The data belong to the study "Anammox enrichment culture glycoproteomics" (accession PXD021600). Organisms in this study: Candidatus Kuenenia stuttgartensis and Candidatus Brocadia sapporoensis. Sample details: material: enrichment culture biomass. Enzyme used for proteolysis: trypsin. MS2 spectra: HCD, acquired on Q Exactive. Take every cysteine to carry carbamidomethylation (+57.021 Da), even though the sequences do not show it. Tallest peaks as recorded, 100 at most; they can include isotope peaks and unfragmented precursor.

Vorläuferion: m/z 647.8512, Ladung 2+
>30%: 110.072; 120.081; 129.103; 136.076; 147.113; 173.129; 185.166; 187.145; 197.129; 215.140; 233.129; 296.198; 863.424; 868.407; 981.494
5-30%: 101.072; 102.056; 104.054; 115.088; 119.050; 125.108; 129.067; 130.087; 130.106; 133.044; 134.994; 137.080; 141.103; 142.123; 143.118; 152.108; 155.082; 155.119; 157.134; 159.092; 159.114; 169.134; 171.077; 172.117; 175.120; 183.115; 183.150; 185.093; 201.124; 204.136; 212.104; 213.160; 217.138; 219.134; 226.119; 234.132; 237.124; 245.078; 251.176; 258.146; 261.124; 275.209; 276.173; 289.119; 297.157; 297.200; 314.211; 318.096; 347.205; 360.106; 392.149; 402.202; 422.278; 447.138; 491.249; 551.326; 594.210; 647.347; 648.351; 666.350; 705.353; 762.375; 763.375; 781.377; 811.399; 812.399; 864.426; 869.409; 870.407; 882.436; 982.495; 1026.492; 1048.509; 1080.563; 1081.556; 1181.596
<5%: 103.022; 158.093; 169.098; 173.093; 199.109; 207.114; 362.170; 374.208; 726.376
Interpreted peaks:
mz,ion
102.06,imm E
120.08,imm F
129.10,y1-H2O
130.09,y1-NH3
130.11,y1-H2O 13C
147.11,y1
187.15,a2
197.13,b2-H2O
215.14,b2
275.21,y2
296.20,b3-H2O
297.20,b3-H2O 13C
314.21,b3
318.10,internal-SDD
360.11,internal-DDE
392.15,internal-DEF
422.28,y3
447.14,internal-SDDE
491.25,y8(2+)
551.33,y4
666.35,y5
726.38,b7-H2O
781.38,y6
868.41,y7
869.41,y7 13C
870.41,y7 13C2
981.49,y8
982.50,y8 13C
1080.56,y9
Peptide: LTVISDDEFKK (99%)
Modifications: none
Theoretical neutral mass: 1293.6816 Da
Precursor mass error: +4.8 ppm
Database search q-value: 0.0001
Species: Kuenenia stuttgartiensis